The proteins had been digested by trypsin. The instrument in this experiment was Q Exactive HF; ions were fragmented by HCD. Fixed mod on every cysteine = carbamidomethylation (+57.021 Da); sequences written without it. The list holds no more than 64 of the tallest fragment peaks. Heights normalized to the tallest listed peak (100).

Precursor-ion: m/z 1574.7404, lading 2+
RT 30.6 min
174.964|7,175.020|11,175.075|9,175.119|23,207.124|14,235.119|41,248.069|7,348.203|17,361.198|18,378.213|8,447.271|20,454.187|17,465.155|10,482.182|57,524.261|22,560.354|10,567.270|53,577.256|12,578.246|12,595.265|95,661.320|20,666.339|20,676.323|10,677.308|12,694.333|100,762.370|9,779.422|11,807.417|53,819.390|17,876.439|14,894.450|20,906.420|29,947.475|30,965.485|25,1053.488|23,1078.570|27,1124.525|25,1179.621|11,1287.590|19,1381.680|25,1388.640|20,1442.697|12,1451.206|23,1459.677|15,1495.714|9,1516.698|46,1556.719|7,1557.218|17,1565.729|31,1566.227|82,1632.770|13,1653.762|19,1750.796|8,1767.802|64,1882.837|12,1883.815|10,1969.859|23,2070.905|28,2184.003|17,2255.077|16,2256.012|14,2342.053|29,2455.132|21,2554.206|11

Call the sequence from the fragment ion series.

Precursor (2+) at m/z 1574.7404: neutral mass 3147.466 Da.

y ions in order from the C-terminus, measured from water plus a proton (19.018):
y1 175.119: +156.101 = R
y2 361.198: +186.079 = W
y3 524.261: +163.063 = Y
y4 661.320: +137.059 = H
y5 762.370: +101.050 = T
y6 819.390: +57.020 = G
y7 906.420: +87.030 = S
y8 1053.488: +147.068 = F
y9 1124.525: +71.037 = A
y10 1287.590: +163.065 = Y
y11 1388.640: +101.050 = T
y12 1459.677: +71.037 = A
y13 1516.698: +57.021 = G
y14 1653.762: +137.064 = H
y15 1767.802: +114.040 = N
y16 1882.837: +115.035 = D
y17 1969.859: +87.022 = S
y18 2070.905: +101.046 = T
y19 2184.003: +113.098 = L/I
y21 2342.053: +158.050 = a gap that may be A + S, or G + T (this step gives no order)
y22 2455.132: +113.079 = L/I
y23 2554.206: +99.074 = V
Mass difference, last y ion to MH+: 594.27 = an unresolved gap

b series, read from the N-terminus, starting from a proton (1.007):
b2 248.069: +247.062 = a gap that may be C(+57.02) + S (this step gives no order)
b4 482.182: +234.113 = a gap that may be A + Y, or F + S, or H + P (this step gives no order)
b5 595.265: +113.083 = L/I
b6 694.333: +99.068 = V
b7 807.417: +113.084 = L/I
b8 894.450: +87.033 = S
b9 965.485: +71.035 = A
b10 1078.570: +113.085 = L/I
b11 1179.621: +101.051 = T
b13 1381.680: +202.059 = a gap that may be A + M, or D + S (this step gives no order)
b14 1495.714: +114.034 = N
b15 1632.770: +137.056 = H

Partial sequence: (247.062 Da)(234.113 Da)LVLSALTSDNHGATYAFSGTHYWR. L is written for L/I.

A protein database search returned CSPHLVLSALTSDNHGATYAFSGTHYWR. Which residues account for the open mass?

247.062 = C(+57.02)S (calculated 247.063)
234.113 = PH (calculated 234.112)
Calculated mass 3147.462 Da; observed 3147.466 Da.

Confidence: confident
Fragment annotation:
y1+ +R	175.12
y2+ +W	361.20
y3+ +Y	524.26
y4+ +H	661.32
y5+ +T	762.37
y6+ +G	819.39
y7+ +S	906.42
y8+ +F	1053.49
y9+ +A	1124.53
y10+ +Y	1287.59
y11+ +T	1388.64
y12+ +A	1459.68
y13+ +G	1516.70
y14+ +H	1653.76
y15+ +N	1767.80
y16+ +D	1882.84
y17+ +S	1969.86
y18+ +T	2070.91
y19+ +L	2184.00
y21+ +SA	2342.05
y22+ +L	2455.13
y23+ +V	2554.21
y26++ +PHL	1451.21
b2+ +CS	248.07
b4+ +PH	482.18
b5+ +L	595.27
b6+ +V	694.33
b7+ +L	807.42
b8+ +S	894.45
b9+ +A	965.49
b10+ +L	1078.57
b11+ +T	1179.62
b13+ +SD	1381.68
b14+ +N	1495.71
b15+ +H	1632.77
y26-NH3++	1442.70
b5-H2O+	577.26
b6-H2O+	676.32
b8-H2O+	876.44
b9-H2O+	947.48
a4+	454.19
a5+	567.27
a6+	666.34
a7+	779.42
precursor-H2O++	1565.73
precursor-NH3++	1566.23
internal PH-CO	207.12
internal PH	235.12
internal PHL	348.20
internal PHLV	447.27
internal PHLVL	560.35